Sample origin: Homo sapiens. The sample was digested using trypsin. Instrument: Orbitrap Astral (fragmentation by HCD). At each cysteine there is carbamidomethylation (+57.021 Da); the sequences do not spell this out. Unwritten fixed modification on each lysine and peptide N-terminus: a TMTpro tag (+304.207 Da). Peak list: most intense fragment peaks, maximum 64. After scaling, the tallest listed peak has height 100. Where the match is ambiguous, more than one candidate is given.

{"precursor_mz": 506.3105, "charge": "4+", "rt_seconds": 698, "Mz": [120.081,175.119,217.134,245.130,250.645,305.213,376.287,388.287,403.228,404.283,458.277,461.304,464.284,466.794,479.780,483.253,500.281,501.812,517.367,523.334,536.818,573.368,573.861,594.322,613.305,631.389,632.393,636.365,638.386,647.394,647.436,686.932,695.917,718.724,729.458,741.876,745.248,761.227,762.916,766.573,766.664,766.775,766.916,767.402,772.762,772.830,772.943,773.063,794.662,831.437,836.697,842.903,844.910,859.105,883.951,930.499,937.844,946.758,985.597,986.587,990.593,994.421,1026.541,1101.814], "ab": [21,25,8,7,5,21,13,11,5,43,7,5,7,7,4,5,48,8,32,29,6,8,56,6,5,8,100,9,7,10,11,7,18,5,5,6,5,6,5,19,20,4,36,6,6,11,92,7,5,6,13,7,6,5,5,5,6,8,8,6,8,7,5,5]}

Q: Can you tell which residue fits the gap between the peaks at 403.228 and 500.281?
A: The spacing comes out at 97.053. That corresponds to proline (P), residue mass 97.053.

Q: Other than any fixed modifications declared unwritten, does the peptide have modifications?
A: No.

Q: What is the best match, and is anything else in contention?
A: VLDPFTIKPLDR (0.99)

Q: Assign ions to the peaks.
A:
- 120.08: imm F
- 175.12: y1
- 217.13: int(PF-CO)
- 245.13: int(PF)
- 250.65: y4++
- 305.21: cleaved tag
- 376.29: a1
- 403.23: y3
- 404.28: b1
- 458.28: y5-NH3++
- 464.28: y9+++
- 466.79: y5++
- 483.25: y4-NH3
- 500.28: y4
- 501.81: p-H2O++++
- 517.37: b2
- 523.33: y6++
- 573.86: y7++
- 632.39: b3
- 638.39: y8-H2O++
- 647.39: y8++
- 647.44: int(TIK)
- 695.92: y9++

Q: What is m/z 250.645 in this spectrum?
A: The peak at m/z 250.645 is the ion y4++, which here means the last 4 residues (PLDR), charge 2+.